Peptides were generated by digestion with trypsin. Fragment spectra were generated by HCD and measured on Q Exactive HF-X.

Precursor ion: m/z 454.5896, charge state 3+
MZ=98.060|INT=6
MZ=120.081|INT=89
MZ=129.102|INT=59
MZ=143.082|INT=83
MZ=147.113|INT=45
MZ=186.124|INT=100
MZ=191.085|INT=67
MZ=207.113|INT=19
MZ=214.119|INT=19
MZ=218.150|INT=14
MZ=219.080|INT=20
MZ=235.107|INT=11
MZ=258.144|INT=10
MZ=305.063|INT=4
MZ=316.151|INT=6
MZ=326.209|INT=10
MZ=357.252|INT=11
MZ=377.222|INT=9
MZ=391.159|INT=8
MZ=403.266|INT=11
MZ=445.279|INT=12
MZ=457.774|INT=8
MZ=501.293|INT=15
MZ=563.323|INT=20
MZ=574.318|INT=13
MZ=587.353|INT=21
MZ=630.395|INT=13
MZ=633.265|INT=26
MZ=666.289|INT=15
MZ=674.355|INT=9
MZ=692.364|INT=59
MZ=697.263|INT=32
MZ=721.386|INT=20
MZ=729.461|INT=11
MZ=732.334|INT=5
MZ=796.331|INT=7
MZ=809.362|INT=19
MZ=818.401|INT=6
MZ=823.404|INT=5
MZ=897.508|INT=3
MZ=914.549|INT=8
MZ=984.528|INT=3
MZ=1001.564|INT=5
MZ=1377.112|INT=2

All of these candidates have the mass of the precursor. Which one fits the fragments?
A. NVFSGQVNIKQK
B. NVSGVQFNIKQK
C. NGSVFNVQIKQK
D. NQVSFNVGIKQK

Answer A: NVFSGQVNIKQK. Count of matched b and y ions: 9 for A, 4 for B, 2 for C and 2 for D.

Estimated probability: 0.99
Matched peaks: F immonium (120.081), y1-H2O (129.102), y1 (147.113), a2 (186.124), b2 (214.119), y2-NH3 (258.144), y3 (403.266), y8 2+ (457.774), y9 2+ (501.293), y5 (630.395), y6 (729.461), y8-NH3 (897.508), y8 (914.549), y9 (1001.564)